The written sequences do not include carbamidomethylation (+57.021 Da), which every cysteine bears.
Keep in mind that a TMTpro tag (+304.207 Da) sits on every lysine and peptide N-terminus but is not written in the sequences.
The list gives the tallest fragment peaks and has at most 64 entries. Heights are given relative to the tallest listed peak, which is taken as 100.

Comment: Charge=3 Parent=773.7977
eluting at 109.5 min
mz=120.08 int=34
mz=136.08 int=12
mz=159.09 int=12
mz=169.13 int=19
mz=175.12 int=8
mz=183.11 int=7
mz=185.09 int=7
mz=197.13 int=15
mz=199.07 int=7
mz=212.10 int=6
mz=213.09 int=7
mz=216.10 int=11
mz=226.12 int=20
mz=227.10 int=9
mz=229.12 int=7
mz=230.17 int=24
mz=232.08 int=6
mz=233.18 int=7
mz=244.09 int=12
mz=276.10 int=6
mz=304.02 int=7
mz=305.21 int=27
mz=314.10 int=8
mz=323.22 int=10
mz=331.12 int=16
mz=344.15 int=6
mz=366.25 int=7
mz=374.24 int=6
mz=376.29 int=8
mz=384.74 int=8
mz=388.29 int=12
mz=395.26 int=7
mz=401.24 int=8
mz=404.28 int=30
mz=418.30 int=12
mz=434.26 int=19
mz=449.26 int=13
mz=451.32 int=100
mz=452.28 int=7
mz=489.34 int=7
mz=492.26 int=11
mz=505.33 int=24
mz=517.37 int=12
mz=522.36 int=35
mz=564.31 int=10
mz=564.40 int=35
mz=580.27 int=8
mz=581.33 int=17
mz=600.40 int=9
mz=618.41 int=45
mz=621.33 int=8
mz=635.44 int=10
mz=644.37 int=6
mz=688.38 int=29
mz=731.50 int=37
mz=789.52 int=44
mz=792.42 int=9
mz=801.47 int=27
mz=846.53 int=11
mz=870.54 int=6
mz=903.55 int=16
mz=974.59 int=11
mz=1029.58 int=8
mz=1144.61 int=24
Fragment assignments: 451.32 -> y1, 564.40 -> y2, 789.52 -> y4, 395.26 -> y4²⁺, 404.28 -> b1, 505.33 -> b2, 618.41 -> b3, 731.50 -> b4, 846.53 -> b5, 903.55 -> b6, 974.59 -> b7, 600.40 -> b3-H2O, 376.29 -> a1, 216.10 -> internal-GAS, 244.09 -> internal-N(+0.98)GA, 331.12 -> internal-SQD, 305.21 -> intact tag
Best match: VTILN(+0.98)GASQDLIPQLK (99%)
Modified residues: deamidation on N5
Chemical formula: C92[13C]14H181N21[15N]4O31
Calculated mass: 2318.3706 Da
Mass error: +0.3 ppm
Cleavages seen: 10 of 15
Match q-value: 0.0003
From protein: Catechol O-methyltransferase (Comt, P22734)
Protein positions: 155-170
Species: Rattus norvegicus
Order not fixed by the main ion series: S8-I12, P13-Q14

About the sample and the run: Derived from Rattus norvegicus. Proteolytic enzyme: trypsin. How were the spectra acquired? On Q Exactive HF, using HCD.